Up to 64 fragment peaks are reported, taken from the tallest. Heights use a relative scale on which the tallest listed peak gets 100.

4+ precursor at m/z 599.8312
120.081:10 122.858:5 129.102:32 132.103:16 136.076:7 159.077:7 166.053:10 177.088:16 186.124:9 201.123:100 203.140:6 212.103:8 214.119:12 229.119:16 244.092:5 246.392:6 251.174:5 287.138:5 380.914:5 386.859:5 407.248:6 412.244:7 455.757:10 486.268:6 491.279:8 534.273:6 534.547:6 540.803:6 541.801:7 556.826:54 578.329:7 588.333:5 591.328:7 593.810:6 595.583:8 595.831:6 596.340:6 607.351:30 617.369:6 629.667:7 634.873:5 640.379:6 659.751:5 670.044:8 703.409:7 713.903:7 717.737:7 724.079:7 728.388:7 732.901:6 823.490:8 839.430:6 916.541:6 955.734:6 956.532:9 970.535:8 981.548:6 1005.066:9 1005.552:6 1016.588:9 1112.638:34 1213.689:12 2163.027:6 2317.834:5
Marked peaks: 132.103: y1, 159.077: internal SA, 186.124: internal NV-CO, 201.123: a2, 203.140: y2, 212.103: internal PN, 214.119: internal NV, 229.119: b2, 244.092: internal EN, 412.244: b7-H2O 2+, 534.273: b9-NH3 2+, 556.826: y10 2+, 595.583: parent-NH3 4+, 595.831: parent-NH3 4+ isotope, 596.340: b5-NH3, 607.351: y11 2+, 703.409: y6, 713.903: y13 2+, 728.388: b6, 956.532: y17 2+, 970.535: b8, 1112.638: y10, 1213.689: y11
Plausible peptides: {"DIQKKDIENVTPNVVREKSAI": "probable"}
Theoretical neutral mass: 2395.3071 Da
Explained intensity: 55%
Backbone bonds with an ion: 9 of 20
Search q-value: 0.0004
Organism: Trichoplusia ni
Precursor neutral mass: 2395.296 Da

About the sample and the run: Source organism: Trichoplusia ni. Sample details: strain: High Five cells; material: purified recombinant human UBR4/KCMF1/CALM1 complex with copurified insect proteins; extract: HisTrap affinity and size-exclusion purification. Peptides were produced with Asp-N as the protease. Acquired on Orbitrap Exploris 480 with HCD.